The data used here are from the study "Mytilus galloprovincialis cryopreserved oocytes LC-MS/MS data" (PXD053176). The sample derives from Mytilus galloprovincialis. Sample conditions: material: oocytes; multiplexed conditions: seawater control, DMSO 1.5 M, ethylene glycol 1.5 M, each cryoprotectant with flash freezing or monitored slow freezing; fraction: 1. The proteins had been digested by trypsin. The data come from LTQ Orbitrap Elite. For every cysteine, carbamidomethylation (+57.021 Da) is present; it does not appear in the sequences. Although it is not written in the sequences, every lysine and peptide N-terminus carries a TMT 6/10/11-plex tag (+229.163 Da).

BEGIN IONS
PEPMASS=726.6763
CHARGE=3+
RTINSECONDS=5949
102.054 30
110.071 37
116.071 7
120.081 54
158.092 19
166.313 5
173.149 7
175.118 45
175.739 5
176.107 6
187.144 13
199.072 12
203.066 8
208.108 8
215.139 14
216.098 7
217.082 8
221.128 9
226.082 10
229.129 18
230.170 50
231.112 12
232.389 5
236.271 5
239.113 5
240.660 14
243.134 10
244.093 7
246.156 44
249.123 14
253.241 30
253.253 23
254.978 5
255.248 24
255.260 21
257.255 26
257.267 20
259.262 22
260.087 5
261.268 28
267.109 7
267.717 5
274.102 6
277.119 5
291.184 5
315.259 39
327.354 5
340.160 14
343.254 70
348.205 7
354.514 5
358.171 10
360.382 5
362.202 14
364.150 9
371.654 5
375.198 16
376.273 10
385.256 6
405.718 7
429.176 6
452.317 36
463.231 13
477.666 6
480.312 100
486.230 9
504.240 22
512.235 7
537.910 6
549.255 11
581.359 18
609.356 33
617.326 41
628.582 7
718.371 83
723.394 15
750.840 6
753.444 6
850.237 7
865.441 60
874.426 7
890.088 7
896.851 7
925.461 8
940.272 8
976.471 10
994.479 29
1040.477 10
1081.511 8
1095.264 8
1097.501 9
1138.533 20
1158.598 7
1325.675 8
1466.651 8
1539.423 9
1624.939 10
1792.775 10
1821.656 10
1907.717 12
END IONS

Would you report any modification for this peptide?
No modifications to list.

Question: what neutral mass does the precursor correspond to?
2177.007 Da, i.e. (m/z − 1.00728) × 3.

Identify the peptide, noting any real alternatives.
  LHENSDDGSEFTLEEAR (almost certain)

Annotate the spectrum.
  102.054 imm E
  110.071 imm H
  120.081 imm F
  158.092 y1-NH3
  175.118 y1
  187.144 internal-TL-CO
  199.072 internal-SE-H2O
  203.066 internal-SD
  215.139 internal-TL
  216.098 internal-EN-CO
  217.082 internal-SE
  221.128 internal-FT-CO
  226.082 internal-EN-H2O
  229.129 y2-NH3
  230.170 tag ion
  231.112 internal-FT-H2O
  239.113 internal-HE-CO
  240.660 b2++
  243.134 internal-LE
  244.093 internal-EN
  246.156 y2
  249.123 internal-FT
  260.087 internal-DGS
  267.109 internal-HE
  274.102 internal-GSE
  277.119 internal-EF
  315.259 a1
  343.254 b1
  358.171 y3-NH3
  362.202 b4++
  364.150 internal-SEF
  375.198 y3
  405.718 b5++
  452.317 a2
  463.231 b6++
  480.312 b2
  486.230 y4-H2O
  504.240 y4
  512.235 b7-NH3++
  549.255 b8++
  581.359 a3
  609.356 b3
  617.326 y5
  718.371 y6
  723.394 b4
  865.441 y7
  925.461 b6
  976.471 y8-H2O
  994.479 y8
  1040.477 b7
  1081.511 y9
  1097.501 b8
  1138.533 y10

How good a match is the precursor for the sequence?
Error in ppm: -0.2 (calculated m/z 726.6765).

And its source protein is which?
Solute carrier family 4 (Sodium borate transporter), member 11 (MGAL_10B081060, A0A8B6GNB0), residues 133 to 149.

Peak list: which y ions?
y1, y2, y3, y4, y5, y6, y7, y8, y9 and y10.

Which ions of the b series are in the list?
b1, b2, b3, b4, b5, b6, b7 and b8.